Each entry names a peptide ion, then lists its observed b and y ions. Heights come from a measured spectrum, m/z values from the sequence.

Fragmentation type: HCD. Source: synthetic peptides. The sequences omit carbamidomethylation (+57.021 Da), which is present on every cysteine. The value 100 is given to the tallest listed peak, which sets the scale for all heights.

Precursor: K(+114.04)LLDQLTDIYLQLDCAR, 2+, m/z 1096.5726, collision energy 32
175.119	8	y1
246.156	5	y2
356.229	27	b2
406.187	44	y3
469.313	49	b3
521.214	22	y4
584.340	26	b4
634.298	30	y5
712.399	19	b5
762.356	45	y6
825.483	23	b6
875.440	43	y7
926.531	7	b7
1038.504	84	y8
1041.557	14	b8
1151.588	46	y9
1154.642	13	b9
1266.615	47	y10
1317.705	8	b10
1367.662	100	y11
1430.789	5	b11
1480.746	51	y12
1558.848	6	b12
1608.805	27	y13
1723.832	38	y14
1836.916	31	y15
1950.000	3	y16

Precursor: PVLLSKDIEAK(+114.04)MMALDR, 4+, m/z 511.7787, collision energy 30
175.119	19	y1
197.128	41	b2
290.146	12	y2
303.157	5	y5++
310.213	19	b3
368.678	2	y6++
377.229	8	b7++
403.230	46	y3
423.297	7	b4
433.771	3	b8++
436.922	5	b11+++
474.267	100	y4
480.602	6	b12+++
489.747	5	y7++
498.292	6	b9++
510.329	3	b5
524.283	2	b13+++
525.265	6	y8++
533.811	5	b10++
547.962	1	b14+++
578.967	11	y14+++
589.786	3	y9++
605.308	71	y5
616.662	5	y15+++
638.424	2	b6
646.328	3	y10++
654.880	5	b11++
720.400	4	b12++
736.348	41	y6
753.451	4	b7
811.405	10	y13++
866.535	3	b8
867.948	7	y14++
924.490	3	y15++
978.486	2	y7
995.577	4	b9
1049.523	2	y8
1066.614	4	b10

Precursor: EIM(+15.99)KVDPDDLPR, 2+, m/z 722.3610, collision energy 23
385.256	50	y3
601.298	50	y10++
617.333	25	b5
712.362	100	y6
732.360	50	b6
827.389	50	y7
926.458	25	y8

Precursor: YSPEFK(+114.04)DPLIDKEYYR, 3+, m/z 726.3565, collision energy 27
175.119	3	y1
251.103	22	b2
379.695	6	y5++
437.209	6	y6++
493.751	8	y7++
501.246	6	y3
598.819	100	y9++
630.288	11	y4
656.333	8	y10++
758.383	11	y5
777.402	14	y11++
850.936	33	y12++
873.410	22	y6
915.457	14	y13++
963.983	72	y14++
981.431	3	b7
986.494	14	y7
1007.499	8	y15++
1196.631	17	y9
1311.658	6	y10

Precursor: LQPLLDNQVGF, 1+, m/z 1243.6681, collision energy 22
242.150	1	b2
452.287	3	b4
564.278	3	y5
565.371	8	b5
679.305	3	y6
680.398	4	b6
792.389	9	y7
794.441	8	b7
905.473	12	y8
922.499	26	b8
1002.525	100	y9
1021.568	59	b9
1078.589	12	b10